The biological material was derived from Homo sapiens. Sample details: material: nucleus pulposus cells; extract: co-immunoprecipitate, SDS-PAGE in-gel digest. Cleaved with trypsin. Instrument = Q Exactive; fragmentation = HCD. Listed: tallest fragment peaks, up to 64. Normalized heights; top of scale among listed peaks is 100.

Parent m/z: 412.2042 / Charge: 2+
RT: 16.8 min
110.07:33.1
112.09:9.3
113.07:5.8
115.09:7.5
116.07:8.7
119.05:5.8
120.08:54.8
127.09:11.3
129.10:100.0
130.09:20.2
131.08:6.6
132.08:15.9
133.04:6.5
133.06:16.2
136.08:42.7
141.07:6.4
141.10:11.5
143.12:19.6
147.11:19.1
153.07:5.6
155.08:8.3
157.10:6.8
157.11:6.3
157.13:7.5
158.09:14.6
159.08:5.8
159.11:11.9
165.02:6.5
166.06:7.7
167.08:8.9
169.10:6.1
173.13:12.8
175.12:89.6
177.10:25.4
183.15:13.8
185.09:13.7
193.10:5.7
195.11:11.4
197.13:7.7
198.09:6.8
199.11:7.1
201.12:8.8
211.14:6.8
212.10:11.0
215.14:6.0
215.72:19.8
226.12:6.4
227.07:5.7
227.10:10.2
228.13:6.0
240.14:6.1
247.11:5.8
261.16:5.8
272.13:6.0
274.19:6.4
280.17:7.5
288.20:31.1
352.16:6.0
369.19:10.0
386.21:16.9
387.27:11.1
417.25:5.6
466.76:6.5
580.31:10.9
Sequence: QDYRGGK
Chance of being right: 0.65
Neutral mass: 822.394 Da
Assigned peaks:
- 112.09: imm R-NH3
- 129.10: y1-H2O
- 130.09: y1-NH3
- 136.08: imm Y
- 147.11: y1
- 227.07: b2-NH3
- 261.16: y3
- 417.25: y4
- 580.31: y5